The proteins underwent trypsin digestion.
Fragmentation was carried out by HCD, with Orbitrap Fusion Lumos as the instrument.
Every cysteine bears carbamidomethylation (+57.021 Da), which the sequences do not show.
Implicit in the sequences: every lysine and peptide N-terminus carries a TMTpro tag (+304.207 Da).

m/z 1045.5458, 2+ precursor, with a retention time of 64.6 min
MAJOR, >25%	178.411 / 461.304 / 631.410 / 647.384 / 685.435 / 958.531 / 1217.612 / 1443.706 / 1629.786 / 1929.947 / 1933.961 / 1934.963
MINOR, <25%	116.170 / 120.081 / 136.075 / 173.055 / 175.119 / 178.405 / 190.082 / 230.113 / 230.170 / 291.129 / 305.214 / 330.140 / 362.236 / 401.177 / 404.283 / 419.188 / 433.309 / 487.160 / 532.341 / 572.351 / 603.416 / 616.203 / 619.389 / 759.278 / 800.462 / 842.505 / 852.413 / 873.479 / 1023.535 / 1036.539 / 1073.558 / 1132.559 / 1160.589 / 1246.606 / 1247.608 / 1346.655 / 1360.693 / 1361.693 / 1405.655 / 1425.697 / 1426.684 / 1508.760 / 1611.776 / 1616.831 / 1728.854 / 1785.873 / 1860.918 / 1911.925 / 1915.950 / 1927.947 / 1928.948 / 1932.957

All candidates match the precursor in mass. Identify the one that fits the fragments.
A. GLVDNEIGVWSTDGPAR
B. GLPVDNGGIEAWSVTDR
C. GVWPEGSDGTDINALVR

GVWPEGSDGTDINALVR, listed as C. Counting the matched b and y ions gives 4 for A, 4 for B and 18 for C.

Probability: 0.99
Assigned peaks:
internal DG 173.055
y1 175.119
whole tag 305.214
b1 362.236
a2 433.309
b2 461.304
y5 572.351
a3 619.389
b3 647.384
y6 685.435
y7 800.462
b5 873.479
y9 958.531
prec-H2O^2+ 1036.539
y10 1073.558
b8 1132.559
y11 1160.589
y12 1217.612
y13 1346.655
b11 1405.655
y14-H2O 1425.697
y14-NH3 1426.684
y14 1443.706
y15-H2O 1611.776
y15 1629.786
y16 1728.854